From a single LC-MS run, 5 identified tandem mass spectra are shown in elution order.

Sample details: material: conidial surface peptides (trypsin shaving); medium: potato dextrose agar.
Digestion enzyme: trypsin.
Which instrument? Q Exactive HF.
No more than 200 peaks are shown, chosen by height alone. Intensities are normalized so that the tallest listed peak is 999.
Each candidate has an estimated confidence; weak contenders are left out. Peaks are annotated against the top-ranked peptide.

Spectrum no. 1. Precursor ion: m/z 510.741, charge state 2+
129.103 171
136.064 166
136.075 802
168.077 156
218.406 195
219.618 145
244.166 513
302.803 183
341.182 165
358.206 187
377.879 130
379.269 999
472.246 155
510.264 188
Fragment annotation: y2 +PK (244.166); y3 +N (358.206); y4 +N (472.246); y1-H2O (129.103); y3-NH3 (341.182); b2-H2O (168.077); imm(Y) (136.075)
Putative IDs:
* QGEYANNPK - highly likely, 85%
Mods: none; Bond coverage: 3 of 8; Peptide ends: one end was not made by the enzyme

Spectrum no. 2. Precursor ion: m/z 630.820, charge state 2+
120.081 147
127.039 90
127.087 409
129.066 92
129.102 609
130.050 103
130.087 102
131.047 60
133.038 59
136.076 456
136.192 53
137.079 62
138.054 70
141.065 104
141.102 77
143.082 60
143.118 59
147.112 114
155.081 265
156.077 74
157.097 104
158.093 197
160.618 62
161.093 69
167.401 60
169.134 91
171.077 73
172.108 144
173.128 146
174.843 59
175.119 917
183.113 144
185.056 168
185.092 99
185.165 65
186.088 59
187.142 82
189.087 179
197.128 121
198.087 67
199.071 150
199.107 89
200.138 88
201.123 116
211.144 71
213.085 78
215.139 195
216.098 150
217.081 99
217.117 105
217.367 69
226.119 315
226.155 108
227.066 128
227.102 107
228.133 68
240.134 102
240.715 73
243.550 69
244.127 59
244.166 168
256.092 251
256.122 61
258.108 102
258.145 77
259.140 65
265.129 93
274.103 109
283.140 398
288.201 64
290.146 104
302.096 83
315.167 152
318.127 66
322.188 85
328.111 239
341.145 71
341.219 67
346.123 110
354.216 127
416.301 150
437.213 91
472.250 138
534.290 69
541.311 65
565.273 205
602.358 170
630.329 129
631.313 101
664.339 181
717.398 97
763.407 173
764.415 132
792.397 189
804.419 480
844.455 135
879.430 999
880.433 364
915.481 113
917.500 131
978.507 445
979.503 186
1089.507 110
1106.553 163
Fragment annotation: y1 +R (175.119); y2 +D (290.146); y3 +F (437.213); y4 +Q (565.273); y5 +V (664.339); y6 +Q (792.397); y7 +S (879.430); y8 +V (978.507); y9 +Q (1106.553); b2 +GP (155.081); b3 +Q (283.140); y1-NH3 (158.093); b3-H2O (265.129); a2 (127.087); internal QVS (315.167); imm(F) (120.081); y7 M+1 (880.433); y8 M+1 (979.503)
Putative IDs:
* GPQVSQVQFDR - almost certain, 99%
Mods: none; Bond coverage: 9 of 10; Peptide ends: one end was not made by the enzyme

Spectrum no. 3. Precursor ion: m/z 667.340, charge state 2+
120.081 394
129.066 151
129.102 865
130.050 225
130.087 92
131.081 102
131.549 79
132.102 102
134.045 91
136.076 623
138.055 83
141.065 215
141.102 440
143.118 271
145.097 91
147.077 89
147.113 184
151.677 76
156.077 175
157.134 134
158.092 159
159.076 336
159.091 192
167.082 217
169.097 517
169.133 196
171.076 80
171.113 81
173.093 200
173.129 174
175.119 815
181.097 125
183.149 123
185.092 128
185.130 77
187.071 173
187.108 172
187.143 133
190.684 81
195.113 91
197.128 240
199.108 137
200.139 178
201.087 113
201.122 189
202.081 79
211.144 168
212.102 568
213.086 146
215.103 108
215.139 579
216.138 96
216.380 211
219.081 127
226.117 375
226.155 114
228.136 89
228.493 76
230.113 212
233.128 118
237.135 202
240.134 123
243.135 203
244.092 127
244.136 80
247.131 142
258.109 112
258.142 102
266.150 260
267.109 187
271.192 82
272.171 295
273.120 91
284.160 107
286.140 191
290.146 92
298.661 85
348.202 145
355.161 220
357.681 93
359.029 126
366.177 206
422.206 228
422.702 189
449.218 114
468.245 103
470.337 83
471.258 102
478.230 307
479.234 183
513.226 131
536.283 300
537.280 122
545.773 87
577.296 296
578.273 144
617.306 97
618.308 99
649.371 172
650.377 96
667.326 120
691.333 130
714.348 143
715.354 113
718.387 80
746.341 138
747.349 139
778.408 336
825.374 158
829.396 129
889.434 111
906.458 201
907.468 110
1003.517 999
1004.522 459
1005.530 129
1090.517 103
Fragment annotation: y1 +R (175.119); y2 +D (290.146); y4 +FV (536.283); y5 +I (649.371); y6 +E (778.408); y7 +Q (906.458); y8 +P (1003.517); b2 +AS (159.076); b3 +A (230.113); y1-NH3 (158.092); y2-NH3 (273.120); y7-NH3 (889.434); b2-H2O (141.065); b3-H2O (212.102); a2 (131.081); internal PQE (355.161); internal PQEI (468.245); imm(F) (120.081); y5 M+1 (650.377); y7 M+1 (907.468); y8 M+1 (1004.522); y8 M+2 (1005.530)
Putative IDs:
* ASATPQEIFVDR - almost certain, 99%
Mods: none; Bond coverage: 9 of 11; Peptide ends: one end was not made by the enzyme

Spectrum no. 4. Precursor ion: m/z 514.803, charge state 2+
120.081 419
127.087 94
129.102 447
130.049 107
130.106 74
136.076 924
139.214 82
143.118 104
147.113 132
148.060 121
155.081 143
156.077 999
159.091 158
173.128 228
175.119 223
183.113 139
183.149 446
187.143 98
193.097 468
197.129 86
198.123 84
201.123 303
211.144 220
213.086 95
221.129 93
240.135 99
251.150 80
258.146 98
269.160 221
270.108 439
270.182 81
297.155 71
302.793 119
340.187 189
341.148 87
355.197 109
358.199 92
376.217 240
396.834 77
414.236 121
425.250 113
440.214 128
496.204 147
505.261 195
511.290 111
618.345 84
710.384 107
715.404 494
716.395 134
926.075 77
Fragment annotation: y1 +K (147.113); y3 +TQ (376.217); y4 +E (505.261); y5 +I (618.345); y6 +P (715.404); y6++ (358.199); b2 +LS (201.123); y1-H2O (129.102); y2-NH3 (258.146); b2-H2O (183.113); a2 (173.128); internal PIE (340.187); y1-H2O M+1 (130.106)
Putative IDs:
* LSLPIETQK - almost certain, 99%
Mods: none; Bond coverage: 6 of 8; Peptide ends: one end was not made by the enzyme

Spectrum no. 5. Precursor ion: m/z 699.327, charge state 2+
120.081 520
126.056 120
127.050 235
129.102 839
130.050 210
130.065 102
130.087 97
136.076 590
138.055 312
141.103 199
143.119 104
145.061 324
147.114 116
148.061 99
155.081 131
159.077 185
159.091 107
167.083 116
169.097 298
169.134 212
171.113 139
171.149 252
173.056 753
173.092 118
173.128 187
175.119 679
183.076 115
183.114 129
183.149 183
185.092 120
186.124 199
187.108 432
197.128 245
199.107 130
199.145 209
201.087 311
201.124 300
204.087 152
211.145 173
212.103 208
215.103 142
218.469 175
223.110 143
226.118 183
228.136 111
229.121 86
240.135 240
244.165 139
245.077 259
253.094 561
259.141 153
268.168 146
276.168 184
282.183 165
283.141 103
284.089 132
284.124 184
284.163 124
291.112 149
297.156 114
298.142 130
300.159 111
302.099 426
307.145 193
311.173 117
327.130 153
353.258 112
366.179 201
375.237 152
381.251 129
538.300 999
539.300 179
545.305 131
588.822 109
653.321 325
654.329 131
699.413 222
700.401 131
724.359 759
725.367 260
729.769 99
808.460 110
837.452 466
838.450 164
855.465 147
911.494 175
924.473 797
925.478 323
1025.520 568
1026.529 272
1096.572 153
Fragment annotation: y1 +R (175.119); y2 +T (276.168); y3 +V (375.237); y4 +Y (538.300); y5 +D (653.321); y6 +A (724.359); y7 +L (837.452); y8 +S (924.473); y9 +T (1025.520); y10 +A (1096.572); b2 +GD (173.056); b3 +E (302.099); y2-NH3 (259.141); b3-H2O (284.089); a2 (145.061); imm(Y) (136.076); y4 M+1 (539.300); y5 M+1 (654.329); y6 M+1 (725.367); y7 M+1 (838.450); y8 M+1 (925.478); y9 M+1 (1026.529)
Putative IDs:
* GDEATSLADYVTR - almost certain, 99%
Mods: none; Bond coverage: 11 of 12; Peptide ends: one end was not made by the enzyme